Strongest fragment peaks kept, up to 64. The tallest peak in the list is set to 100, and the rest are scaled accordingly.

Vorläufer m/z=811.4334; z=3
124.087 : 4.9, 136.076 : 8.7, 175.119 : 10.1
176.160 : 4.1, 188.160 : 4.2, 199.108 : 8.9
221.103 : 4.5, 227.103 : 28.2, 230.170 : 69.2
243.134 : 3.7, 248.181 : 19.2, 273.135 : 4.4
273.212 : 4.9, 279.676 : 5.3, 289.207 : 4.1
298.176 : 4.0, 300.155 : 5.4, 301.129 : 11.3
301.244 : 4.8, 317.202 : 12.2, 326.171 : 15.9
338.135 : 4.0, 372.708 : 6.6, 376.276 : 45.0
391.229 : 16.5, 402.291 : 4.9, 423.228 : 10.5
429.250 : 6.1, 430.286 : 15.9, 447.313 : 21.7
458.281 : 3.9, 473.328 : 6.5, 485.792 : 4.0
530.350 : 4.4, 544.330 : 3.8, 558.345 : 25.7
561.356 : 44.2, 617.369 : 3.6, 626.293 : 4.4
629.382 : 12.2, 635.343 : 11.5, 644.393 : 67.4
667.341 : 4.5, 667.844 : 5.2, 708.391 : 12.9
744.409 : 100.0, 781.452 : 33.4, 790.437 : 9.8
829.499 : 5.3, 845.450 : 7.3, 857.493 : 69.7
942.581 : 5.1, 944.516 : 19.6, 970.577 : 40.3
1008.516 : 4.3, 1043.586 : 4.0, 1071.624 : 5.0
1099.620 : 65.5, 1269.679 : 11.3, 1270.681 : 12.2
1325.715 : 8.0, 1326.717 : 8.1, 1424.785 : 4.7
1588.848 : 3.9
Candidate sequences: {"(tmt)-SLQADLLEPEVYHM(ox)NAK(tmt)": "99%"}
Modified residues: a TMT 6/10/11-plex tag on the N-terminus, oxidation on M14 and a TMT 6/10/11-plex tag on K17
Monoisotopic mass: 2431.2823 Da
Explained intensity: 89%
Measured neutral mass: 2431.278 Da
Annotated peaks:
  744.41 b(5)
  857.49 b(6)
  230.17 cleaved tag
  644.39 y(4)-CH4SO
  1099.62 b(8)
  376.28 y(1)
  561.36 y(3)
  970.58 b(7)
  781.45 y(5)-CH4SO
  227.10 int. EP
  558.35 b(3)
  447.31 y(2)
  944.52 y(6)-CH4SO
  391.23 y(5)-CH4SO^2+
  430.29 b(2)
  326.17 int. PEV
  708.39 y(4)
  629.38 b(4)
  1270.68 y(9)-CH4SO iso1
  317.20 b(1)
  635.34 y(9)-CH4SO^2+
  1269.68 y(9)-CH4SO
  301.13 int. YH
  423.23 y(5)^2+
  199.11 int. EP-CO
  136.08 imm Y
  1326.72 b(10) iso1
  1325.72 b(10)
  845.45 y(5)
  300.16 int. ADL
  829.50 a(6)
  667.84 y(9)^2+ iso1
  942.58 a(7)
  1071.62 a(8)
  402.29 a(2)
  1424.79 b(11)
  667.34 y(9)^2+
  273.14 int. YH-CO
  626.29 int. PEVYH
  530.35 a(3)
  1008.52 y(6)
  289.21 a(1)
  1043.59 y(7)-CH4SO
  544.33 y(3)-NH3
  243.13 int. LE

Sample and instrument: Sample origin: Drosophila melanogaster. Recorded for this sample: run type: fraction series; strain: w1118; material: thorax (skeletal muscle), male; mixed conditions: age 1 week and 8 weeks; fraction: 14. Proteins were digested with trypsin. Acquisition: HCD on Orbitrap Fusion.